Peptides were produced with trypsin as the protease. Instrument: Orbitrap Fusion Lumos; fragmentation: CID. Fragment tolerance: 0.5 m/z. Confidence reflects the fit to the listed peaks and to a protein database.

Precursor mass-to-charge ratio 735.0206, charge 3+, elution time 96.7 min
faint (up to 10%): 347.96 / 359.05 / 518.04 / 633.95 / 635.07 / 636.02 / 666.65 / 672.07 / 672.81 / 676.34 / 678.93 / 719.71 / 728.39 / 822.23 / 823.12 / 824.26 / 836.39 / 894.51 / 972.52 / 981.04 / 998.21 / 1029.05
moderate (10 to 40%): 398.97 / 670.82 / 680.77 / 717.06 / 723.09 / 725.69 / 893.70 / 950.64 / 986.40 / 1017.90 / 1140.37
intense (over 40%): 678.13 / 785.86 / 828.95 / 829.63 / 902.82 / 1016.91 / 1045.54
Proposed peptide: LGC(nem)FSDDAPWSGTLDRPLK 0.99
Modified residues: N-ethylmaleimide on C3 | Calculated monoisotopic mass: 2202.0416 Da | Matched intensity: 54% | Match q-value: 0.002 | Observed mass: 2202.040 Da | Residues the ladder does not order: A8-W10, S11-P17
Peak identities:
* 986.40 = y9
* 670.82 = y12^2
* 728.39 = y13^2
* 785.86 = y14^2
* 829.63 = y15^2
* 902.82 = y16^2
* 1016.91 = y17^2
* 1045.54 = y18^2
* 398.97 = b3
* 972.52 = b17^2
* 1029.05 = b18^2
* 723.09 = b13-H2O^2